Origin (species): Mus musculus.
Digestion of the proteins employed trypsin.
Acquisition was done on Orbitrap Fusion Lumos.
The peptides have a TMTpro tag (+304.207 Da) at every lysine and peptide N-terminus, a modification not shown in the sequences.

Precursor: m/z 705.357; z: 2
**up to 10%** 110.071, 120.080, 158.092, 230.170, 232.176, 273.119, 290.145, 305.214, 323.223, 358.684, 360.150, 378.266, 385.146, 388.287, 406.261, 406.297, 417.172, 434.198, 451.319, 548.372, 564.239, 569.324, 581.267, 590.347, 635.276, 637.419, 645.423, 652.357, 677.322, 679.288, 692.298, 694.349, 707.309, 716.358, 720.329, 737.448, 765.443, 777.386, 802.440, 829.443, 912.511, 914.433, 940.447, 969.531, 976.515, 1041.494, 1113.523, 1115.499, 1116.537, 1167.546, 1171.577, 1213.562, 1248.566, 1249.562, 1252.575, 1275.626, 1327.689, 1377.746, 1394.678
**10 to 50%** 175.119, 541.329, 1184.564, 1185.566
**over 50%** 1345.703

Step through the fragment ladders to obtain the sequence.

The precursor sits at m/z 705.357 with charge 2+, so the neutral mass is 1408.699 Da.

Reading the y ions from the C-terminus, with water plus a proton (19.018) as the start:
y1 175.119: +156.101 = R
y2 290.145: +115.026 = D
y4 434.198: +144.053 = perhaps G + S (order unknown)
y5 581.267: +147.069 = F
y6 694.349: +113.082 = L/I
Intact peptide (MH+) less the final y ion: 715.36 = residues not identified by this step

b series, read from the N-terminus, starting from a proton (1.007):
b1 406.261: +405.254 = T with the terminal +304.21
b2 569.324: +163.063 = Y
b3 716.358: +147.034 = M(+15.99)
b4 829.443: +113.085 = L/I
b5 976.515: +147.072 = F

That gives TYM[Oxidation]LF[gap 144.053]DR; these steps do not settle the rest. Read L as L or I.

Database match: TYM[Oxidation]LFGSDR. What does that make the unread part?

144.053: GS, 144.053 by calculation
Its calculated mass is 1408.698 Da, and the precursor gives 1408.699.

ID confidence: 99%
Fragment annotation:
ion	m/z
y(1)	175.119
a(2)	541.329
b(1)	406.261
b(4)-CH4SO	765.443
whole tag	305.214
b(3)-CH4SO	652.357
b(2)	569.324
b(3)	716.358
y(8)-CH4SO	940.447
imm F	120.080
y(6)	694.349
y(4)-NH3	417.172
y(4)	434.198
b(5)-CH4SO	912.511
y(2)-NH3	273.119
b(4)	829.443
y(5)-NH3	564.239
y(7)-CH4SO	777.386
y(5)	581.267
y(3)-NH3	360.150
y(1)-NH3	158.092
a(1)	378.266
b(6)-CH4SO	969.531
y(2)	290.145
b(5)	976.515
y(6)-NH3	677.322